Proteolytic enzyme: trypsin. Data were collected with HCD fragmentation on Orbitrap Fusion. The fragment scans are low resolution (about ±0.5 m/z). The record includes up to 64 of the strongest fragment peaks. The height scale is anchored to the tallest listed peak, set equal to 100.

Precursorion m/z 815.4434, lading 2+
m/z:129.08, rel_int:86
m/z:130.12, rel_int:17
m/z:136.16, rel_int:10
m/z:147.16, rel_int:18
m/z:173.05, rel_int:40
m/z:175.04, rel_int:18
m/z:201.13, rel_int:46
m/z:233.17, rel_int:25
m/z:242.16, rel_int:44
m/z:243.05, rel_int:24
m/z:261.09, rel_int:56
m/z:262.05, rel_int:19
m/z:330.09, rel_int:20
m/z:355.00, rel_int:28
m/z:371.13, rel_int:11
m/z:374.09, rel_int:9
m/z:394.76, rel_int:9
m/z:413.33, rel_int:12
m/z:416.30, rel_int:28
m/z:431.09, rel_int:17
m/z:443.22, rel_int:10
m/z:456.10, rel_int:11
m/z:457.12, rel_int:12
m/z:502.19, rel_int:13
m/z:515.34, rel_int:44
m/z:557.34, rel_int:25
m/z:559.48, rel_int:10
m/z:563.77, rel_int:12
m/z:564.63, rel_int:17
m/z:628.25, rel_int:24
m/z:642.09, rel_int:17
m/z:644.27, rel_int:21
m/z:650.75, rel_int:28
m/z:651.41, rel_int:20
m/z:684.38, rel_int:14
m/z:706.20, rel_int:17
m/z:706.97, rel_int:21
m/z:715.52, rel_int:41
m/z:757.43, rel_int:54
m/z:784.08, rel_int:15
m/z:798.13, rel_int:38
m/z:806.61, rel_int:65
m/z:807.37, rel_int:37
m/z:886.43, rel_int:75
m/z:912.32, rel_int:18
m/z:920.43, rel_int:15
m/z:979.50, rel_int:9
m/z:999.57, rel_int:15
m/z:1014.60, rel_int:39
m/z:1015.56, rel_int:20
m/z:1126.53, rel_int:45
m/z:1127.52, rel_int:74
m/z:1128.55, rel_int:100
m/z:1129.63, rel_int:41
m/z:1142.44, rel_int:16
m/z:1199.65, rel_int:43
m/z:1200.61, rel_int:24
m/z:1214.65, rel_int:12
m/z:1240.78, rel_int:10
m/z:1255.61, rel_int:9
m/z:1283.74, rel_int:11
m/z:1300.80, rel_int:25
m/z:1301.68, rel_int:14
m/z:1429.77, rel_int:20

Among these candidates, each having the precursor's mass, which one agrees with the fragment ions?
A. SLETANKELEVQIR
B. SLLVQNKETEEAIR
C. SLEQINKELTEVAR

Candidate A.

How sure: 99%
Identified fragments: a2+ = 173.05, y1+ = 175.04, b2+ = 201.13, b3+ = 330.09, b4-H2O+ = 413.33, y3+ = 416.30, b4+ = 431.09, b5+ = 502.19, y4+ = 515.34, y5+ = 644.27, y12++ = 715.52, y6+ = 757.43, parent-H2O++ = 806.61, y7+ = 886.43, y8+ = 1014.60, y8+ 13C = 1015.56, y9+ = 1128.55, y9+ 13C = 1129.63, y10+ = 1199.65, y10+ 13C = 1200.61, b11+ = 1214.65, y11-NH3+ = 1283.74, y11+ = 1300.80, y11+ 13C = 1301.68, y12+ = 1429.77